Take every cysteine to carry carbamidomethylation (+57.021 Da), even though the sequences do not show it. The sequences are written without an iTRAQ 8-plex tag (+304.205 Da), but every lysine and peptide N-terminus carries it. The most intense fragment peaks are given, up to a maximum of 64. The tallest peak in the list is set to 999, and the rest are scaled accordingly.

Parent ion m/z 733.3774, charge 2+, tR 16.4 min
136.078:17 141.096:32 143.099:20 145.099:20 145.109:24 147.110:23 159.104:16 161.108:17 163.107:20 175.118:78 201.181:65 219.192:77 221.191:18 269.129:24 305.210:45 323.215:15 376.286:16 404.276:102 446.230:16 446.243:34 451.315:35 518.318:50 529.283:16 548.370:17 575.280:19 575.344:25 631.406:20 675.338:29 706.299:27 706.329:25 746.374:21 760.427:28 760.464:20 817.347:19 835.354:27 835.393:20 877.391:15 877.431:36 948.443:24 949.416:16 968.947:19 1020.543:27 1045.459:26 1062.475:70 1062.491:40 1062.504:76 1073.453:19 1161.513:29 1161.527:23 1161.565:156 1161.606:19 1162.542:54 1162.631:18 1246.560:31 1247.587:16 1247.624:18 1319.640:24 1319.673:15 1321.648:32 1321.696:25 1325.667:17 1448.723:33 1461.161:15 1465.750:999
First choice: VNLEMEAAER
Chance of being right: 99%
Modifications: only the fixed ones | Chemical formula: C54[13C]7H104N17[15N]O21S | Theoretical neutral mass: 1464.7549 Da | Error: -10.0 ppm | Share of listed intensity explained: 53% | Bond coverage: 8 of 9 | Measured neutral mass: 1464.740 Da
Peak labels:
m/z 175.118: y(1)
m/z 305.210: tag ion
m/z 376.286: a(1)
m/z 404.276: b(1)
m/z 446.230: y(4)
m/z 518.318: b(2)
m/z 575.280: y(5)
m/z 631.406: b(3)
m/z 706.329: y(6)
m/z 760.464: b(4)
m/z 817.347: y(7)-H2O
m/z 835.354: y(7)
m/z 948.443: y(8)
m/z 1020.543: b(6)
m/z 1045.459: y(9)-NH3
m/z 1062.491: y(9)
m/z 1162.631: b(8)
m/z 1465.750: precursor

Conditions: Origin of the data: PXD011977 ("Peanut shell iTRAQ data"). Sample organism: Arachis hypogaea. Conditions of this sample: run type: fraction series; material: shell; extract: high-pH reversed-phase peptide fraction; itraq channels: mixed treatment conditions. Cleavage enzyme: trypsin. MS used: TripleTOF 5600.